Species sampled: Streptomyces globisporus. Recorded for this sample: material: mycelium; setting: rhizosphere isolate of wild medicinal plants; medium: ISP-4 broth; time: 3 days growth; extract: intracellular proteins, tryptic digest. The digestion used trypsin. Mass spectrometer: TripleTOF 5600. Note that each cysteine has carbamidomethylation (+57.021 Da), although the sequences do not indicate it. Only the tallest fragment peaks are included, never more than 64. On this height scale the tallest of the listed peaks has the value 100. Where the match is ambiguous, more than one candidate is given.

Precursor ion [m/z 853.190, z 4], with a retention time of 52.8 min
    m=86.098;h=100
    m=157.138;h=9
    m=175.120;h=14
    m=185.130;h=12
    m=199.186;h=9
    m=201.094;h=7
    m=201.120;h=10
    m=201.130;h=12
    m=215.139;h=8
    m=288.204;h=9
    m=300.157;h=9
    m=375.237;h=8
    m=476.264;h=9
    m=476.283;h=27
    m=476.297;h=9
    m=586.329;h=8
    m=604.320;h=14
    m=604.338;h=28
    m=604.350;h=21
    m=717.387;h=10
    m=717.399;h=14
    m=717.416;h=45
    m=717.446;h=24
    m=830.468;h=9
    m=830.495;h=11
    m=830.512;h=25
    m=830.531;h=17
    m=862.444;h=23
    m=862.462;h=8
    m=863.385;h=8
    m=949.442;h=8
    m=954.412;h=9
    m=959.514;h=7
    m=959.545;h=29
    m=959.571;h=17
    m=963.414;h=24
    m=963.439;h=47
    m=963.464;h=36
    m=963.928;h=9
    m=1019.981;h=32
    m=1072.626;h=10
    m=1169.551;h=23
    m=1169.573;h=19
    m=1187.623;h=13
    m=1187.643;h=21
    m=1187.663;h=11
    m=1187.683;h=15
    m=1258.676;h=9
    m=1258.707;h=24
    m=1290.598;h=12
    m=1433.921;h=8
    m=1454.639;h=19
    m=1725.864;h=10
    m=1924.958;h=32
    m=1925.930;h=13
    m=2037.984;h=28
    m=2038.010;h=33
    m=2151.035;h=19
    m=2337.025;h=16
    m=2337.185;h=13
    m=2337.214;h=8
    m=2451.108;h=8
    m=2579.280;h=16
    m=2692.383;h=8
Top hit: LAEGTPHRPGCDYLGTAELLADLELIQTSLR
Match probability: 50%
Other candidates: LAEGTPHRPGCDYLGTAELIADLELIQTSLR 50%
Measured neutral mass: 3408.731 Da
Assigned peaks for the first candidate: 175.120 = y1+ +R; 288.204 = y2+ +L; 375.237 = y3+ +S; 476.283 = y4+ +T; 604.338 = y5+ +Q; 717.416 = y6+ +I; 830.512 = y7+ +L; 959.545 = y8+ +E; 1072.626 = y9+ +L; 1187.663 = y10+ +D; 1258.707 = y11+ +A; 185.130 = b2+ +LA; 862.462 = b8+; 959.514 = b9+ +P; 1454.639 = b13+; 963.439 = b18++; 1019.981 = b19++ +L; 1169.551 = b22++ +LAD; 1290.598 = b24++ +LE; 586.329 = y5-H2O+; 300.157 = int(LAD); 86.098 = imm L/I